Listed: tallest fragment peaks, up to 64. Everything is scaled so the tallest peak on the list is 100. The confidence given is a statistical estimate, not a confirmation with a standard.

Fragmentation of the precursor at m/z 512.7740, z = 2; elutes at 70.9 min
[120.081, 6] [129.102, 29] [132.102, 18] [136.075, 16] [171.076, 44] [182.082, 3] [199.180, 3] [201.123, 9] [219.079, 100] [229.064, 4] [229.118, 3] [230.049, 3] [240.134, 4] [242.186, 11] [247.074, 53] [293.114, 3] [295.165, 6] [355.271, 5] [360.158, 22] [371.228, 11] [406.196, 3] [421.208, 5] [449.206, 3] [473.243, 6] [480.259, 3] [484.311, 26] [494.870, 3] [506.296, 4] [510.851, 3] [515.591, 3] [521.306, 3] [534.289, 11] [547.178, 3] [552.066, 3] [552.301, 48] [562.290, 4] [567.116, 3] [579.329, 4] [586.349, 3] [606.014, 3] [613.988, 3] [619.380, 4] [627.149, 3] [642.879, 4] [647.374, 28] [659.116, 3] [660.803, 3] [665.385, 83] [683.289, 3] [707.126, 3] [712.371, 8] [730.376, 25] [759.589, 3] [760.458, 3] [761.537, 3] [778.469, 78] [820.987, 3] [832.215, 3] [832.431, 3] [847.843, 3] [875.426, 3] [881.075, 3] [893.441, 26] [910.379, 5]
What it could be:
1. DMLLKEYL (prob. 99%)
Formula: C47H77N9O14S
Precursor mass error: +2.3 ppm
Explained intensity: 75%
Backbone bonds with an ion: 5 of 7
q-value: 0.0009
Source protein: Programmed cell death protein 4 (PDCD4, Q53EL6)
Organism: Homo sapiens
Measured neutral mass: 1023.533 Da
Stretches of unproven order: D1-M2, K5-E6
Peak labels: y1 = 132.10, y2 = 295.17, y4 = 552.30, y5 = 665.39, y6 = 778.47, b2 = 247.07, b3 = 360.16, b4 = 473.24, b6 = 730.38, b7 = 893.44, y3-H2O = 406.20, y4-H2O = 534.29, y5-H2O = 647.37, y6-H2O = 760.46, b2-H2O = 229.06, b6-H2O = 712.37, b7-H2O = 875.43, a2 = 219.08, LK internal = 242.19, EY internal = 293.11, LLK internal = 355.27, LKE internal = 371.23, KEY internal = 421.21, LLKE internal = 484.31, immonium Y = 136.08

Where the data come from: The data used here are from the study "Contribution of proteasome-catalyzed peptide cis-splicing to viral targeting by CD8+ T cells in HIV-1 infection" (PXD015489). Material from Homo sapiens was analysed. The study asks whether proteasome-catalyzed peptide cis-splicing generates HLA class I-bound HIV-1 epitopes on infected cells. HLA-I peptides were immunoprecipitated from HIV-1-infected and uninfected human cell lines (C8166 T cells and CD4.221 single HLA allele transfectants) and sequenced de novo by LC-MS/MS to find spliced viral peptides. Recorded for this sample: strain: C8166; material: T cell line cells; treatment: uninfected; extract: HLA class I-bound peptides (W6/32 immunoprecipitation). No enzymatic digestion preceded the measurement of these peptides. The mass spectrometer was Orbitrap Fusion Lumos.